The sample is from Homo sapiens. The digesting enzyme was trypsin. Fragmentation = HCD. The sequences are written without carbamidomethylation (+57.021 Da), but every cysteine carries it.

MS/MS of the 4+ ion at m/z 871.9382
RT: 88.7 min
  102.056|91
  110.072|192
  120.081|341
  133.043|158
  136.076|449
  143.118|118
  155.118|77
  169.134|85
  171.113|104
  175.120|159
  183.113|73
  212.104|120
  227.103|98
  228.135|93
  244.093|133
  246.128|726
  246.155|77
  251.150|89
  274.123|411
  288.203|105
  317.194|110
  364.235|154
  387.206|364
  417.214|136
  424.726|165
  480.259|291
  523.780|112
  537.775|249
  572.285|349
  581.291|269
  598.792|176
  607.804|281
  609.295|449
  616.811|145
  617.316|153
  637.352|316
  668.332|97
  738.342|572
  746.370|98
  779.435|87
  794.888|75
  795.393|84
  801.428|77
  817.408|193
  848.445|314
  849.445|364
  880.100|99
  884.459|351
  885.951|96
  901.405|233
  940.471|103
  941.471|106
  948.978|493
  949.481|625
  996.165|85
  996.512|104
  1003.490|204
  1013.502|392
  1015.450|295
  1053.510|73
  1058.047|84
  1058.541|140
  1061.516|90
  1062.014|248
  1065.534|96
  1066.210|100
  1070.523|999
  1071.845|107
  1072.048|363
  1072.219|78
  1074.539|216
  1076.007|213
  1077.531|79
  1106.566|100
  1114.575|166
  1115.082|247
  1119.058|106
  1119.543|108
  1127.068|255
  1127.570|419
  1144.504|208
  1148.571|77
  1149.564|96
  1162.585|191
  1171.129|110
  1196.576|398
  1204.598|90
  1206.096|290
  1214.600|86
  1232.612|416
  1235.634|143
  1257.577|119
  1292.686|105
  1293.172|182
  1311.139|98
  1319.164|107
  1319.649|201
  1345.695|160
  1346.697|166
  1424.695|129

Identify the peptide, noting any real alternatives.
* CLLIHPNPESALNEEAGRLLLENYEEYAAR, probability 99%

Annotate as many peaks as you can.
102.06 Imm-E, 110.07 Imm-H, 133.04 a1+, 136.08 Imm-Y, 175.12 y1+, 212.10 int PN, 227.10 int PE, 228.14 int LN, 244.09 int NE, 246.13 a2+, 246.16 y2+, 251.15 int IH, 274.12 b2+, 317.19 y3+, 364.24 int LIH, 387.21 b3+, 424.73 b7++, 480.26 y4+, 537.78 b9++, 572.29 b10-H2O++, 581.29 b10++, 607.80 b11-H2O++, 609.30 y5+, 616.81 b11++, 617.32 b11++ M+1, 637.35 b5+, 738.34 y6+, 794.89 b14++, 795.39 b14++ M+1, 848.45 b7+, 884.46 y15++, 901.41 y7+, 940.47 y16-NH3++, 948.98 y16++, 949.48 y16++ M+1, 1013.50 y17++, 1015.45 y8+, 1058.05 b19++, 1058.54 b19++ M+1, 1061.52 y18-H2O++, 1062.01 y18-NH3++, 1070.52 y18++, 1074.54 b9+, 1114.58 b20++, 1115.08 b20++ M+1, 1127.07 y19++, 1127.57 y19++ M+1, 1144.50 y9+, 1162.59 y20++, 1171.13 b21++, 1206.10 y21++, 1214.60 b11-H2O+, 1232.61 b11+, 1235.63 b22++, 1257.58 y10+, 1292.69 b23++, 1319.16 y23++, 1345.70 b12+, 1346.70 b12+ M+1, 1424.70 y25++

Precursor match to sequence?
The expected m/z is 871.9346, making the error +4.1 ppm.

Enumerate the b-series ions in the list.
b2, b3, b5, b7, b9, b10, b11, b12, b14, b19, b20, b21, b22 and b23.

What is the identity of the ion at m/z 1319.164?
mz=1319.164; ion=y23++; description=the last 23 residues (PESALNEEAGRLLLENYEEYAAR), charge 2+

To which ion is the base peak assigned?
mz=1070.523; ion=y18++; description=the last 18 residues (NEEAGRLLLENYEEYAAR), charge 2+